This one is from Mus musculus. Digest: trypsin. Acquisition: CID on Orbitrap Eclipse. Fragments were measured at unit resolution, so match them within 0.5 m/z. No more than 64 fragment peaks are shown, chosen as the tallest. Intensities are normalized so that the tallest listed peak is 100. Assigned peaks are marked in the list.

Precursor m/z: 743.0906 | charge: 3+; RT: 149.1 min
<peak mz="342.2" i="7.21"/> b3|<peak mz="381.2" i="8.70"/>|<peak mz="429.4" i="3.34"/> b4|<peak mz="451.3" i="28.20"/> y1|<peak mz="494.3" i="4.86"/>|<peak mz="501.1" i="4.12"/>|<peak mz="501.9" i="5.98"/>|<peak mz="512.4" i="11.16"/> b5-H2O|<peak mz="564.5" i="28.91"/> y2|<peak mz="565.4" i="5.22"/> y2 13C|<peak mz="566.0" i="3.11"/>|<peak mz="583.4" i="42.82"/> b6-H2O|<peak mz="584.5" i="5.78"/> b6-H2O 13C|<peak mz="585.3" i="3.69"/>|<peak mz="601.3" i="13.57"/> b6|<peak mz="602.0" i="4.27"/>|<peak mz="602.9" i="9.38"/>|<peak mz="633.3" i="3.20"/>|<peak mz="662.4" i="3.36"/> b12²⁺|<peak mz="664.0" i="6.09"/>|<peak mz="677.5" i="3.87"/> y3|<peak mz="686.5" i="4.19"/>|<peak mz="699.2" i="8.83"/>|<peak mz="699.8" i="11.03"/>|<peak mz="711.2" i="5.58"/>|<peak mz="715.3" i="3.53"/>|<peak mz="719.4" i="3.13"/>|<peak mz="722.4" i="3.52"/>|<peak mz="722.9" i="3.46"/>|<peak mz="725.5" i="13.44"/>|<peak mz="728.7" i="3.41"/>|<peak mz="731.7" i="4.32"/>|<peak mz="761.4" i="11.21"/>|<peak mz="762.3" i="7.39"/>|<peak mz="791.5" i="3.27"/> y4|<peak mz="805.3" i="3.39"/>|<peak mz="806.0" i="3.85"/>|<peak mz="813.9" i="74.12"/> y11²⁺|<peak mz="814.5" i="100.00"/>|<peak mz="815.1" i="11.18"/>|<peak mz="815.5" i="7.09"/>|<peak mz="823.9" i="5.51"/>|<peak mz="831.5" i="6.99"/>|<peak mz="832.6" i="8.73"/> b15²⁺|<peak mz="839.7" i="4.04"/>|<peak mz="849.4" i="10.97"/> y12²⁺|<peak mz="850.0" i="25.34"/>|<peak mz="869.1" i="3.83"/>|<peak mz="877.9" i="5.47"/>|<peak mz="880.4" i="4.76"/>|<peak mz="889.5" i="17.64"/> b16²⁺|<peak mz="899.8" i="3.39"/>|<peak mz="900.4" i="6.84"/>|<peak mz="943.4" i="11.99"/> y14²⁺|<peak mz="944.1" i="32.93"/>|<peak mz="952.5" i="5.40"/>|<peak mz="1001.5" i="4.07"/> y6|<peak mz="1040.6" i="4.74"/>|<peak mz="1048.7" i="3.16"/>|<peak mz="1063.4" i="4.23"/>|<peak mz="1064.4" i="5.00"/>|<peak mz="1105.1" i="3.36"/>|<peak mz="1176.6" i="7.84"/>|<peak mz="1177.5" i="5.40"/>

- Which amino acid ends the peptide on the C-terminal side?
  That is lysine (K).

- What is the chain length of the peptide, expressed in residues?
  Its length is 17 residues.

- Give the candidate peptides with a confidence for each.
  [Acetyl]-SLVSTAPYTYTPLNLLK[TMTpro]
How sure: 99%
Also possible: none

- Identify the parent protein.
  Protection of telomeres protein 1 (Pot1, Q91WC1), residues 2 to 18 (shared; other genes: 1).

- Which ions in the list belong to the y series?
  y1, y2, y3, y4, y6, y11, y12 and y14.

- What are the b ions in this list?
  b3, b4, b6, b12, b15 and b16.